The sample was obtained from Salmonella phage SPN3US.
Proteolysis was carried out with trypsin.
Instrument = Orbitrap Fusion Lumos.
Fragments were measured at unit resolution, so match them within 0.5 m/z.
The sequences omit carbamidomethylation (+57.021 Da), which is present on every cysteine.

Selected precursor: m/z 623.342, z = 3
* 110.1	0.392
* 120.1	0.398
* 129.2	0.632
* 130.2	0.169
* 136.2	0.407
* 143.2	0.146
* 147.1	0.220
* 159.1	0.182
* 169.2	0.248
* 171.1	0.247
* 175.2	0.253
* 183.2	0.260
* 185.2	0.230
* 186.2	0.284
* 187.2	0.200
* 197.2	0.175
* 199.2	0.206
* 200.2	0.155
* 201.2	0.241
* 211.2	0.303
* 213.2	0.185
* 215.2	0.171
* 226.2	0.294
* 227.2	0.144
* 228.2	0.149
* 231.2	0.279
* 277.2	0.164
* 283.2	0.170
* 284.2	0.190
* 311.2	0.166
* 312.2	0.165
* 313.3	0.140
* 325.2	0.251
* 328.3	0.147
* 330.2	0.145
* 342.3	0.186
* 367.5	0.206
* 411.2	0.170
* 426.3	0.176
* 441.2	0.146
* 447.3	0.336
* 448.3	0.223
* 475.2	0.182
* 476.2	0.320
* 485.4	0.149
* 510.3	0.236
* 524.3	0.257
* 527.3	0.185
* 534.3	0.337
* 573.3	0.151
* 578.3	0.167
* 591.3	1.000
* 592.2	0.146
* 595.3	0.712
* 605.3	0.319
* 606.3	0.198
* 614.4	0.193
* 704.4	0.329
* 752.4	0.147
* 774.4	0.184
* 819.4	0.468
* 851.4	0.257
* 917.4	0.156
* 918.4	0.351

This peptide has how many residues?
19 amino acid residues.

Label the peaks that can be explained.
[(175.2, "y1 +R"), (447.3, "y5"), (534.3, "y6 +S"), (591.3, "y7 +G"), (704.4, "y8 +L"), (819.4, "y9 +D"), (918.4, "y10 +V"), (186.2, "b2 +GK"), (283.2, "b3 +P"), (527.3, "b5 +LM"), (752.4, "b7 +PQ"), (851.4, "b8 +V"), (426.3, "b8++"), (476.2, "b9++ +V"), (510.3, "b5-NH3"), (592.2, "y7 isotope")]

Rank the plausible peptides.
{"GKPLMPQVVVDLGSGGTGR": "confident"}

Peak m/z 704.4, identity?
The ion observed at m/z 704.4 is y8. It represents the last 8 residues (LGSGGTGR), charge 1+.

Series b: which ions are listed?
b2, b3, b5, b7, b8 and b9.

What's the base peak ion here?
The ion y7 accounts for m/z 591.3: the last 7 residues (GSGGTGR), charge 1+.